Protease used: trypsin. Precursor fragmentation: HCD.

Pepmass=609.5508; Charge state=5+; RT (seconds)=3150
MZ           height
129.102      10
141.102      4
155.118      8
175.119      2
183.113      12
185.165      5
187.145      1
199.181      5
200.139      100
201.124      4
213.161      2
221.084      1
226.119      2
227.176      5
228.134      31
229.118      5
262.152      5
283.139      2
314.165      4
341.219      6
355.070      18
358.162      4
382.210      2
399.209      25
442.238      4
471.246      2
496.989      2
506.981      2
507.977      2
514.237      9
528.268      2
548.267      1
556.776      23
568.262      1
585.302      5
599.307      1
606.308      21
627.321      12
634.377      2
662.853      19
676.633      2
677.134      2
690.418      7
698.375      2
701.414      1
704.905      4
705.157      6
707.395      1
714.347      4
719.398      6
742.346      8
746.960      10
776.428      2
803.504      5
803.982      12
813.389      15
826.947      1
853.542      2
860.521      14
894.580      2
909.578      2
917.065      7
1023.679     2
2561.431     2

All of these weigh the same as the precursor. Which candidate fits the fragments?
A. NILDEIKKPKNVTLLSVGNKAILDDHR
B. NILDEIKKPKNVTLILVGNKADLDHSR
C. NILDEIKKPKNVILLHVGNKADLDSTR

Answer: B (NILDEIKKPKNVTLILVGNKADLDHSR).

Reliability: near certain, 99%
Interpreted peaks: [(175.119, "y1"), (183.113, "int. VT-H2O"), (185.165, "int. LV-CO"), (199.181, "int. IL-CO"), (200.139, "a2"), (201.124, "int. VT"), (213.161, "int. LV"), (227.176, "int. IL"), (228.134, "b2"), (229.118, "int. LD"), (262.152, "y2"), (314.165, "y5^2"), (341.219, "b3"), (358.162, "int. LDE"), (399.209, "y3"), (442.238, "y12^3"), (471.246, "y8^2"), (514.237, "y4"), (528.268, "y9^2"), (548.267, "y10-NH3^2"), (556.776, "y10^2"), (568.262, "b5-NH3"), (606.308, "y11^2"), (627.321, "y5"), (662.853, "y12^2"), (698.375, "b6"), (719.398, "y13^2"), (742.346, "y6"), (803.982, "b14^2"), (813.389, "y7"), (860.521, "b15^2"), (917.065, "b16^2")]